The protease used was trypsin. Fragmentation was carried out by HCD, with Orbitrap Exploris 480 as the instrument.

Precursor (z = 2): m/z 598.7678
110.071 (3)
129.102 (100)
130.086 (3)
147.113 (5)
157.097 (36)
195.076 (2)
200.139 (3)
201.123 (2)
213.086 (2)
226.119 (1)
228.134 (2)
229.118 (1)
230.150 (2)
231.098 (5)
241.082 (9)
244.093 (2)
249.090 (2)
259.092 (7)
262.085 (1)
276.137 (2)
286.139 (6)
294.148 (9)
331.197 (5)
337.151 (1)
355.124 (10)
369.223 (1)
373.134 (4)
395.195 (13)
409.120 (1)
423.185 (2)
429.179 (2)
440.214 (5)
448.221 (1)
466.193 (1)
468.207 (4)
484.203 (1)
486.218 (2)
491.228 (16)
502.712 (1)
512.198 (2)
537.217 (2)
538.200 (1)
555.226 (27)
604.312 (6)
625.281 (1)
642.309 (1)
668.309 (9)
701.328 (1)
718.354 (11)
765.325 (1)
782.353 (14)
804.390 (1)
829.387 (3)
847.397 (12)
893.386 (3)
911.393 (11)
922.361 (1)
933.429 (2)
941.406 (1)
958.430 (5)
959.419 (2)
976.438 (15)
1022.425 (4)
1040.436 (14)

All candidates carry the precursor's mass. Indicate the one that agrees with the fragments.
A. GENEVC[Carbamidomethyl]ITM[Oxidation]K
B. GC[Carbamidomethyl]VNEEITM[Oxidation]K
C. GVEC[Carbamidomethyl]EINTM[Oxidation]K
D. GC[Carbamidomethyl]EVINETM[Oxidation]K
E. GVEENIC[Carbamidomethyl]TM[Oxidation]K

It is E, GVEENIC[Carbamidomethyl]TM[Oxidation]K. Looking at matched b and y ions, we get 4 for A, 3 for B, 7 for C, 3 for D and 11 for E.

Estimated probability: 0.99
Annotated peaks:
a2	129.102
y1-NH3	130.086
y1	147.113
b2	157.097
int(NI-CO)	200.139
int(VE-CO)	201.123
int(NI)	228.134
int(VE)	229.118
y2-CH4SO	230.150
int(EE-CO)	231.098
int(EE-H2O)	241.082
int(EN)	244.093
int(TM[Oxidation])	249.090
int(EE)	259.092
int(C[Carbamidomethyl]T)	262.085
y2-H2O	276.137
b3	286.139
y2	294.148
y3-CH4SO	331.197
int(EEN-H2O)	355.124
int(EEN)	373.134
y3	395.195
int(C[Carbamidomethyl]TM[Oxidation])	409.120
int(EENI)	486.218
y4-CH4SO	491.228
b5-NH3	512.198
y4-H2O	537.217
y4-NH3	538.200
y4	555.226
y5-CH4SO	604.312
b6-NH3	625.281
b6	642.309
y5	668.309
y6-CH4SO	718.354
y6-NH3	765.325
y6	782.353
y7-CH4SO	847.397
y7-H2O	893.386
y7	911.393
y8-CH4SO	976.438
y8-H2O	1022.425
y8	1040.436